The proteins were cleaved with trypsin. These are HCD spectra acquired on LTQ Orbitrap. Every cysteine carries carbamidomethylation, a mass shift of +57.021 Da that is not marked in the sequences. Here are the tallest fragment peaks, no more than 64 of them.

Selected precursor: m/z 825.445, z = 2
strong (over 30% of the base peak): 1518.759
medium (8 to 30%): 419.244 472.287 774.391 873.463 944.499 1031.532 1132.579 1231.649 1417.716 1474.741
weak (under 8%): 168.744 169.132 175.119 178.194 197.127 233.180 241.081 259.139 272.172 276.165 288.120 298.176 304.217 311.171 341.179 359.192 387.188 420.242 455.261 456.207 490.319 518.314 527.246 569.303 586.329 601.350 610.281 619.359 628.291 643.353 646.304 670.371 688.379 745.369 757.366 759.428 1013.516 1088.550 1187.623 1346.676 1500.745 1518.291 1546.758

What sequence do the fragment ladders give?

Since the precursor at m/z 825.445 has charge 2+, its neutral mass is 1648.875 Da.

y ions: C-terminus first, starting mass water plus a proton (19.018):
y1 175.119: +156.101 = R
y2 276.165: +101.046 = T
y4 472.287: +196.122 = a mass that would fit P + V
y5 586.329: +114.042 = N
y6 643.353: +57.024 = G
y7 774.391: +131.038 = M
y8 873.463: +99.072 = V
y9 944.499: +71.036 = A
y10 1031.532: +87.033 = S
y11 1132.579: +101.047 = T
y12 1231.649: +99.070 = V
y13 1346.676: +115.027 = D
y14 1417.716: +71.040 = A
y15 1518.759: +101.043 = T
Interval from the last y ion to the full peptide (MH+): 131.12 = V with the terminal +32.06

b series read N-terminus first; origin at a proton (1.007):
b? 233.180: +232.173 = a stretch of undetermined residues
b? 304.217: +71.037 = A
b? 419.244: +115.027 = D
b? 518.314: +99.070 = V
b? 619.359: +101.045 = T

Result: (me2+4)-VTADVTSAVMGN<gap 196.122>TR, incomplete where a mass is shown.

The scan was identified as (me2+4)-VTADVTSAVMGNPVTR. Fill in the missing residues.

196.122 = PV (calculated 196.121)
The peptide's calculated mass is 1648.876 Da.

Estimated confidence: 90%
What each peak is: internal PV-CO = 169.132, y1 = 175.119, internal PV = 197.127, b2 = 233.180, y2-NH3 = 259.139, y2 = 276.165, internal TAD = 288.120, internal PVT = 298.176, b3 = 304.217, internal NPV = 311.171, internal VTSA = 359.192, internal TADV = 387.188, b4 = 419.244, y4-NH3 = 455.261, y4 = 472.287, a5 = 490.319, b5 = 518.314, y5-NH3 = 569.303, y5 = 586.329, b6-H2O = 601.350, b6 = 619.359, y6 = 643.353, b7-H2O = 688.379, y7-NH3 = 757.366, y7 = 774.391, y8 = 873.463, y9 = 944.499, y10-H2O = 1013.516, y10 = 1031.532, y11 = 1132.579, y12 = 1231.649, y13 = 1346.676, y14 = 1417.716, y15-H2O = 1500.745, y15 = 1518.759